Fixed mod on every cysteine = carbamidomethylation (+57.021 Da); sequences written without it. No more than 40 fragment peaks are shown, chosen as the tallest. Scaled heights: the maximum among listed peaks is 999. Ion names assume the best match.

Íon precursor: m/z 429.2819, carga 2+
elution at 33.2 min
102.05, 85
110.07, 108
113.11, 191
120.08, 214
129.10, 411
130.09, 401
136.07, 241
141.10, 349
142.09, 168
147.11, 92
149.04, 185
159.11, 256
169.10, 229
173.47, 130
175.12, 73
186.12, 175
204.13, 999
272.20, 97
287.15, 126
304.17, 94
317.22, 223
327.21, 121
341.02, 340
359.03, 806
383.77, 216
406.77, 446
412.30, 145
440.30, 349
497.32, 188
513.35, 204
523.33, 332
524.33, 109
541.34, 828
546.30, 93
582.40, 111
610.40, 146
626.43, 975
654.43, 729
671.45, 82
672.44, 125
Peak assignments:
ion	m/z
y1	147.11
y2	204.13
y3	317.22
b3	327.21
b4	440.30
b5	541.34
b6	654.43
y1-H2O	129.10
y1-NH3	130.09
y2-H2O	186.12
b5-H2O	523.33
a4	412.30
a5	513.35
a6	626.43
Proposed peptide: RAVLTLGK, probability 0.70; alternatively RAVLTGLK, probability 0.05
Precursor neutral mass: 856.549 Da

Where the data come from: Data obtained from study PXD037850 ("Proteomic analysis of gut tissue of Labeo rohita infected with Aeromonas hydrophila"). Sampled organism(s): Labeo rohita. The peptides come from proteins digested with trypsin. The instrument was Orbitrap Fusion, and the fragmentation method was HCD.